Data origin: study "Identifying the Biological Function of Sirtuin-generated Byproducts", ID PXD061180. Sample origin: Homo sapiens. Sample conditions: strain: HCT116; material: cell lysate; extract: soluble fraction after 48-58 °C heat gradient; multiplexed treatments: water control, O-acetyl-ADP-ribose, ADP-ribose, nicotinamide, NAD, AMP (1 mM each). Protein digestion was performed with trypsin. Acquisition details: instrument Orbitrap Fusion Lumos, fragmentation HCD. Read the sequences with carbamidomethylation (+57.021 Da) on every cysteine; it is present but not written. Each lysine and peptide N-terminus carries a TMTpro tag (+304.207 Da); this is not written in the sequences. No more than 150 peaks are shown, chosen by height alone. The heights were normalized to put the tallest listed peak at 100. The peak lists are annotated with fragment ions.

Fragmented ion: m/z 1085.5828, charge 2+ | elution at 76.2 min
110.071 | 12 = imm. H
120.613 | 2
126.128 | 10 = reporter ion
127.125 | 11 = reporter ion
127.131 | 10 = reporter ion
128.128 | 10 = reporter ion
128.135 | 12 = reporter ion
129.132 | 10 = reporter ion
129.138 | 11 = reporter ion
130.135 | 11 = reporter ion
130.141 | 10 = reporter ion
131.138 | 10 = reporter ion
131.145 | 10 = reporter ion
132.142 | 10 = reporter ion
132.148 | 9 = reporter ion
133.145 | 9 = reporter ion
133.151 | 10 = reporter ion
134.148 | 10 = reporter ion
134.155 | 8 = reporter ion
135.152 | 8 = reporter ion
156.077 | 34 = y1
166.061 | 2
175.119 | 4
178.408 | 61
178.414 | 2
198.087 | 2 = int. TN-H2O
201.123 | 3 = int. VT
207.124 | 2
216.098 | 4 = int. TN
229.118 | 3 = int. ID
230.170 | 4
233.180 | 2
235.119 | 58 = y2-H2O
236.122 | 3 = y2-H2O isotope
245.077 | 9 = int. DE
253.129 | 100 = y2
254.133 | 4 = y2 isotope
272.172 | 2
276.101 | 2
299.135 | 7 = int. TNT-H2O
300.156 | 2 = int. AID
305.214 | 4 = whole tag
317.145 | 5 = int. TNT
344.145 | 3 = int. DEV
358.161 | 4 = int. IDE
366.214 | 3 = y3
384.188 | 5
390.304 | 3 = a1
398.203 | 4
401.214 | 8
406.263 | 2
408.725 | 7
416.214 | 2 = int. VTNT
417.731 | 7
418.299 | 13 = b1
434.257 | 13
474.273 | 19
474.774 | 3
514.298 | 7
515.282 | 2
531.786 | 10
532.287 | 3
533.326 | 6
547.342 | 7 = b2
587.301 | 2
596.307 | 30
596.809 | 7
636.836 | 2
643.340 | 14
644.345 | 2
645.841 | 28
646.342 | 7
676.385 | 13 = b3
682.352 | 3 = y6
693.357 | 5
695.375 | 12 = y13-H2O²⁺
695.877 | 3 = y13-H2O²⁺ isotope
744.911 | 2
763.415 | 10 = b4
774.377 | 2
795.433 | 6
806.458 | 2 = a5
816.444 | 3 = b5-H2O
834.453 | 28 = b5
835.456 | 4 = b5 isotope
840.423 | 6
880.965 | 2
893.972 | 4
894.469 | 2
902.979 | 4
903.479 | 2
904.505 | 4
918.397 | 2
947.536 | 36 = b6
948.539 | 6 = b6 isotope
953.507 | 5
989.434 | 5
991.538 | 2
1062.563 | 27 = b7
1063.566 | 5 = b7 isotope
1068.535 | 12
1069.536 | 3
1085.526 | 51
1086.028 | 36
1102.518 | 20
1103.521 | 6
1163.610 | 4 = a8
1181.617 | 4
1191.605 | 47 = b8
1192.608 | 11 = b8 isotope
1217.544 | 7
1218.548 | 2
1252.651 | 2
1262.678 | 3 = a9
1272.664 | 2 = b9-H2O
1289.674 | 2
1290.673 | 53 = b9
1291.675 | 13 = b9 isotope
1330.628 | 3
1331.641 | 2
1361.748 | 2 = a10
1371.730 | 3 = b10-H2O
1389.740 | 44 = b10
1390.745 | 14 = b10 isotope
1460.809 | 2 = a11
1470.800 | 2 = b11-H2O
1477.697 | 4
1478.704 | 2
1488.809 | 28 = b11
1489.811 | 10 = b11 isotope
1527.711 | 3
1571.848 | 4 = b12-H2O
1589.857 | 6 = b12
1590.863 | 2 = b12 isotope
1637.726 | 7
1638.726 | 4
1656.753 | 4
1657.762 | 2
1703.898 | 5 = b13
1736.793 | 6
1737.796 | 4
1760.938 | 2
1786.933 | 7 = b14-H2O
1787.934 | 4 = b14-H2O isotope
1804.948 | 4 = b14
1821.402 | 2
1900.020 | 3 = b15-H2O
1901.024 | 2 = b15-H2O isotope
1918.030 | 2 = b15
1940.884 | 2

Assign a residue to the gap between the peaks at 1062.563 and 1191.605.
The match is glutamate (E): gap 129.042, residue mass 129.043.

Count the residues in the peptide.
Residues: 17.

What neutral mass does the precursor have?
2169.151 Da, obtained as 2 × (m/z − 1.00728).

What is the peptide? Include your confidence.
IEESAIDEVVVTNTIPH (0.99)

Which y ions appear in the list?
y1, y2, y3 and y6.

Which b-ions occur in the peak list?
b1, b2, b3, b4, b5, b6, b7, b8, b9, b10, b11, b12, b13, b14 and b15.